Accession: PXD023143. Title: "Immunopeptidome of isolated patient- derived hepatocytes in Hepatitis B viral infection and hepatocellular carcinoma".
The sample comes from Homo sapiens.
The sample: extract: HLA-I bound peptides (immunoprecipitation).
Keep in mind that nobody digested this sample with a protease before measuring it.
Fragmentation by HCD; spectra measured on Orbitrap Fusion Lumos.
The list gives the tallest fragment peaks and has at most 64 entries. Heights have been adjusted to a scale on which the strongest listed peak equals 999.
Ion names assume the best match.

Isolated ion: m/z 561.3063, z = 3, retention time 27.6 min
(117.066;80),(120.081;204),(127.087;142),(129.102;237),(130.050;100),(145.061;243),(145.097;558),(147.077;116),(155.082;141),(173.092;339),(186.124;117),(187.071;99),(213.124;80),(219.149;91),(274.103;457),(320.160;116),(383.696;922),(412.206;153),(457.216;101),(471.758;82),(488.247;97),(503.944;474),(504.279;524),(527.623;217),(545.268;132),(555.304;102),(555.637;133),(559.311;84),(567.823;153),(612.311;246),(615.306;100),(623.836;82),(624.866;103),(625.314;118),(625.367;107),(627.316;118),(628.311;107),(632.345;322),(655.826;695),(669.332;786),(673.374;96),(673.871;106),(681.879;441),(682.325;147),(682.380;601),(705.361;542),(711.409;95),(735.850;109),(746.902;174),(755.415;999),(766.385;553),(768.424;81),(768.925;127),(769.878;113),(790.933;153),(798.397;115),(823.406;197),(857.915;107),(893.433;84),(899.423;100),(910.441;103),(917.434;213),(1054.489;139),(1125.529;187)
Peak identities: y1 = 147.077, y9²⁺ = 567.823, y10²⁺ = 632.345, y11²⁺ = 681.879, y12²⁺ = 755.415, y12³⁺ = 503.944, y13²⁺ = 790.933, y13³⁺ = 527.623, b2 = 173.092, b3 = 320.160, b13²⁺ = 768.424, y1-NH3 = 130.050, y9-NH3²⁺ = 559.311, y10-NH3²⁺ = 623.836, y12-NH3²⁺ = 746.902, b2-H2O = 155.082, a2 = 145.097, prec-H2O³⁺ = 555.304, internal FVEK = 504.279, imm F = 120.081, prec-H2O³⁺ isotope = 555.637, y11²⁺ isotope = 682.380, b13²⁺ isotope = 768.925
Proposed peptide: TAFVEKRKANFKDQ
Probability correct: 90%
Could also be: none found
Modified residues: none
Formula: C75H120N22O22
Calculated mass: 1680.8948 Da
Intensity explained: 43%
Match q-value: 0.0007
From protein: Enoyl-CoA hydratase, mitochondrial (ECHS1, P30084)
Protein positions: 277-290
Taxon: Homo sapiens
Observed mass: 1680.897 Da
Stretches of unproven order: K6-D13